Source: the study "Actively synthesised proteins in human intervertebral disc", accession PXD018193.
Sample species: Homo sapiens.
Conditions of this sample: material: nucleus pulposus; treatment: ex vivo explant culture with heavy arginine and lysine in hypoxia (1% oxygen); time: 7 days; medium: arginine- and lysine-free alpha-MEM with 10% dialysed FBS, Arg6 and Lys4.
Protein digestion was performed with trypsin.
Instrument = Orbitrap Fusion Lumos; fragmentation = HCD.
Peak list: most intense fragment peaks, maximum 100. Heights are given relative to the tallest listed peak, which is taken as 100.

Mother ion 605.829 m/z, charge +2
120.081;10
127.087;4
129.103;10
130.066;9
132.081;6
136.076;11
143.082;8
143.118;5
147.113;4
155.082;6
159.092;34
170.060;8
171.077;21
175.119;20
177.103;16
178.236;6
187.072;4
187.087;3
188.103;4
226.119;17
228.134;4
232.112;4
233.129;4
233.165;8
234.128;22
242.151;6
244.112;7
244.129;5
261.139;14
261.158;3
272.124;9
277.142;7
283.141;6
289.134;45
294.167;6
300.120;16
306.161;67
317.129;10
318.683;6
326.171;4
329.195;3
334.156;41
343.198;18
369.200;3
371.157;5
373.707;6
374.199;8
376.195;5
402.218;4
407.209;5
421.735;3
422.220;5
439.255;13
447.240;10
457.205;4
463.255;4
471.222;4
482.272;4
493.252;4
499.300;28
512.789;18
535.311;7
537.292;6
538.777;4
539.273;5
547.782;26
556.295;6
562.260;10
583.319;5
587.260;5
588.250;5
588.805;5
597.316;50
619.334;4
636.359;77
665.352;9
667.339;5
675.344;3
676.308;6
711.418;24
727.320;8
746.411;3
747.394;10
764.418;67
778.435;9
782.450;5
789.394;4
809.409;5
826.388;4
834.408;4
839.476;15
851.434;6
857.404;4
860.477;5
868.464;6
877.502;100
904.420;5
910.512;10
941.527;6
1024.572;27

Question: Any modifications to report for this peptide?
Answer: No reportable modification.

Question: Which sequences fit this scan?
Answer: WFLQHRPQV
Assignment confidence: 0.99
Alternatives: none

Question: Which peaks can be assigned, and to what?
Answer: y7+ = 877.50, y5+ = 636.36, a2+ = 306.16, y6+ = 764.42, prec-NH3++ = 597.32, b2+ = 334.16, imm W = 159.09, y4+ = 499.30, y8+ = 1024.57, y8++ = 512.79, y3+ = 343.20, int PQ = 226.12, y7++ = 439.26, y6-NH3+ = 747.39, imm F = 120.08, b3+ = 447.24, y6-NH3++ = 374.20, int FL-CO = 233.17, int LQHR = 535.31, b6-NH3+ = 851.43, b6+ = 868.46, int LQ = 242.15, int HR = 294.17, y5++ = 318.68, b8-NH3++ 13C = 539.27, y7-NH3+ = 860.48, y2-H2O+ = 228.13, y3-NH3+ = 326.17, b8-NH3++ = 538.78, y4-NH3+ = 482.27, y5-NH3+ = 619.33, int FL = 261.16

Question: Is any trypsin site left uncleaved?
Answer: None.

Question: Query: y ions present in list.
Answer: y3, y4, y5, y6, y7 and y8.

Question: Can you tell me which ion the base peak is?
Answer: Peak m/z 877.502 -> y7+: the last 7 residues (LQHRPQV), charge 1+.